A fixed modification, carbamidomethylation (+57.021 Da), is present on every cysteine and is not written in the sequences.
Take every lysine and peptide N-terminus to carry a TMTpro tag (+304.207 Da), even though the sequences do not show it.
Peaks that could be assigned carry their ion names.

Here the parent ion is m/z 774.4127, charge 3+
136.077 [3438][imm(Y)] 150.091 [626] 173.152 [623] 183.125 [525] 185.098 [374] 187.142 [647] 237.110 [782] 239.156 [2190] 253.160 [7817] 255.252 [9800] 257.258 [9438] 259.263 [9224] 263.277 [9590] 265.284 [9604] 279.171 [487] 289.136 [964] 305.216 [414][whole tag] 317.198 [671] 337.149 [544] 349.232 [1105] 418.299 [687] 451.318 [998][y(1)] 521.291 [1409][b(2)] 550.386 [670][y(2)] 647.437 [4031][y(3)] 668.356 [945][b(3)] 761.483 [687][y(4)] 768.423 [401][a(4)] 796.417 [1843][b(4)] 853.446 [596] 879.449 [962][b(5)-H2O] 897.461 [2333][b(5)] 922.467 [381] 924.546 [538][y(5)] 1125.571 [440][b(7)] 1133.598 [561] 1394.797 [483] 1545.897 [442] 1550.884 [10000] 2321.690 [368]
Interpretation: TDFQTLDGSQYNPVK
Estimated confidence: very strong, 99%
Modifications: only the fixed ones
Formula: C91[13C]14H163N21[15N]4O33
Monoisotopic mass: 2320.2196 Da
Error: -1.4 ppm
Intensity explained: 20%
Bonds covered: 10 of 14
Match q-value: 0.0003
Source protein: Bifunctional coenzyme A synthase (Coasy, G3HLX5)
Location: 115-129
Species: Cricetulus griseus
Termini: one end was not made by the enzyme

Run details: The sample was sourced from Cricetulus griseus. Sample details: run type: fraction series; strain: CHO-K1 GS; material: cells; extract: tryptic peptides, high pH reversed-phase fraction; fraction: fraction 3. The protease here was trypsin. Instrument for these spectra: timsTOF Pro.